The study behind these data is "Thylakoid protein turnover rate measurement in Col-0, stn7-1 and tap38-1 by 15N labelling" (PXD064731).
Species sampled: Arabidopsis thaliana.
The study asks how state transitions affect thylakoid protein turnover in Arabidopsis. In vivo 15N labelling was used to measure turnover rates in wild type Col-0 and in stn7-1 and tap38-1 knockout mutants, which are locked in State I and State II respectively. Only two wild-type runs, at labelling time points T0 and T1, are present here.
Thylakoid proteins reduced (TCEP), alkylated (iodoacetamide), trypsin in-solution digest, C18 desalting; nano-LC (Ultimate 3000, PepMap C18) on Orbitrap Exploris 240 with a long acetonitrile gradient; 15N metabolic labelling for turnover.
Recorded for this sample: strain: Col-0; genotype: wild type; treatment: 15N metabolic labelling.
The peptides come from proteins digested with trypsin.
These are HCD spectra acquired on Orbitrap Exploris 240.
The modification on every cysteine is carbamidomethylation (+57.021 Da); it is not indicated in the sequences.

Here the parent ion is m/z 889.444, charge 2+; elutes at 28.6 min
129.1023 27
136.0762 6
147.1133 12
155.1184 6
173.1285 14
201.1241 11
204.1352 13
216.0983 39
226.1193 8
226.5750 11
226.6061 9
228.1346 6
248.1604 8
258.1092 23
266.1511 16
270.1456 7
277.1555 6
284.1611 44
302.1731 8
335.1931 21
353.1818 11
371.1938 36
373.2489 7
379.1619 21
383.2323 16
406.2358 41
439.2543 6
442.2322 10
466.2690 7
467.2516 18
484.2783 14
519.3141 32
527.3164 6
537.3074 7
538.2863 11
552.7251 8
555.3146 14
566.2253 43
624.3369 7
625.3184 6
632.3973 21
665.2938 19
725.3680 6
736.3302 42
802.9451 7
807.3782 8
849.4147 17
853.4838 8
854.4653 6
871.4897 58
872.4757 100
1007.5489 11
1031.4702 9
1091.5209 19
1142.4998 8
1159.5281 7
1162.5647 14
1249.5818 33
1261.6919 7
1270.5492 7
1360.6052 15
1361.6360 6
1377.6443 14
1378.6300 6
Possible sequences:
  LSTVQSANQIAVCSDGK | 0.99
Explained intensity: 34%
Backbone bonds with an ion: 12 of 16
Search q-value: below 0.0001
Observed mass: 1776.873 Da
Order not fixed by the main ion series: L1-S2, N8-Q9, C13-D15
Peaks accounted for:
| m/z | ion |
|---|---|
| 284.1611 | b3-H2O+ |
| 566.2253 | y5+ |
| 736.3302 | y7+ |
| 1249.5818 | y12+ |
| 129.1023 | y1-H2O+ |
| 1091.5209 | y10+ |
| 665.2938 | y6+ |
| 849.4147 | y8+ |
| 383.2323 | b4-H2O+ |
| 1360.6052 | y13-NH3+ |
| 1162.5647 | y11+ |
| 173.1285 | a2+ |
| 1377.6443 | y13+ |
| 204.1352 | y2+ |
| 147.1133 | y1+ |
| 201.1241 | b2+ |
| 302.1731 | b3+ |